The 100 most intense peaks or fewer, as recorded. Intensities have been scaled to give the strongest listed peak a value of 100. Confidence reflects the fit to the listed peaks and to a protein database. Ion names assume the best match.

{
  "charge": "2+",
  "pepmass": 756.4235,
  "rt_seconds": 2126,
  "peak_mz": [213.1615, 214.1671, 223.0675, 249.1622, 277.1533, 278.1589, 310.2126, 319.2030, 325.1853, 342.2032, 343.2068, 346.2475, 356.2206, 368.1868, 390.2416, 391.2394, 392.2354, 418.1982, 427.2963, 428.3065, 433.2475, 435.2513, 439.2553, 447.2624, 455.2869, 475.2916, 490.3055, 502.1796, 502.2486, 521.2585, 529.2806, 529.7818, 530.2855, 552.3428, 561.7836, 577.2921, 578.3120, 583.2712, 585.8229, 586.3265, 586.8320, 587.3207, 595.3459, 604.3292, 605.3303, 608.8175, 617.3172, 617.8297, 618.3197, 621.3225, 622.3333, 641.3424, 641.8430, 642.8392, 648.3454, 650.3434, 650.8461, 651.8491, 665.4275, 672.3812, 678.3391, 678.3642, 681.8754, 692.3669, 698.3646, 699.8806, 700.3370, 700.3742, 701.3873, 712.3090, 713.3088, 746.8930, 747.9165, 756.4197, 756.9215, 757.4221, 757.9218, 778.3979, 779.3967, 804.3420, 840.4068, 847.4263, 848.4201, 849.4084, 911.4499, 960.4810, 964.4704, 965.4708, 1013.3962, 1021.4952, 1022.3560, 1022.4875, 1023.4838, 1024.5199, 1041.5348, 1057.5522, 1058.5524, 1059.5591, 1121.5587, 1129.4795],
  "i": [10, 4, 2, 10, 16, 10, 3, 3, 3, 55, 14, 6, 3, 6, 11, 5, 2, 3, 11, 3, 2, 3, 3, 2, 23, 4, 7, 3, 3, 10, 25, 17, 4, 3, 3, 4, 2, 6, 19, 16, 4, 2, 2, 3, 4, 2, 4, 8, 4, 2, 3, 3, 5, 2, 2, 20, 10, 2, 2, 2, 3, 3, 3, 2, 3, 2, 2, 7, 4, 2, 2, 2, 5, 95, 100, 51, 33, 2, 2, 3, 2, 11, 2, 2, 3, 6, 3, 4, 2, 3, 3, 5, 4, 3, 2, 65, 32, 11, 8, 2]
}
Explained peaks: 213.16: b2; 214.17: b2 isotope; 325.19: int(PLN); 342.20: b3; 343.21: b3 isotope; 346.25: y3; 439.26: int(VELP); 455.29: b4; 475.29: y4; 502.18: int(NEEE); 529.28: y9^2+; 529.78: y9^2+ isotope; 530.29: y9^2+ 2nd isotope; 552.34: b5; 583.27: int(PLNEE); 585.82: y10^2+; 586.33: y10^2+ isotope; 586.83: y10^2+ 2nd isotope; 604.33: y5; 641.34: y11-18^2+; 641.84: y11-17^2+; 650.34: y11^2+; 650.85: y11^2+ isotope; 665.43: b6; 699.88: y12^2+; 747.92: prec-17^2+; 756.42: prec^2+; 756.92: prec^2+ isotope; 757.42: prec^2+ 2nd isotope; 757.92: prec^2+ 3rd isotope; 847.43: y7; 960.48: y8; 1057.55: y9; 1058.55: y9 isotope; 1059.56: y9 2nd isotope
Interpretation: IVELPLNEEEKAK
Probability correct: 0.99
PTMs: none
Chemical formula: C67H114N16O23
Calculated mass: 1510.8243 Da
Precursor mass error: +5.4 ppm
Share of listed intensity explained: 72%
Cleavages seen: 9 of 12
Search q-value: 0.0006
Organism: Phocaeicola dorei

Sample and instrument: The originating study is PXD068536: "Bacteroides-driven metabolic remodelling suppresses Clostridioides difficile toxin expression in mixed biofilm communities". Sampled organism(s): Phocaeicola dorei CL02T00C15. Recorded for this sample: strain: CL02T00C15; medium: SAB+ broth. For digestion, trypsin was used. Recorded on timsTOF Pro.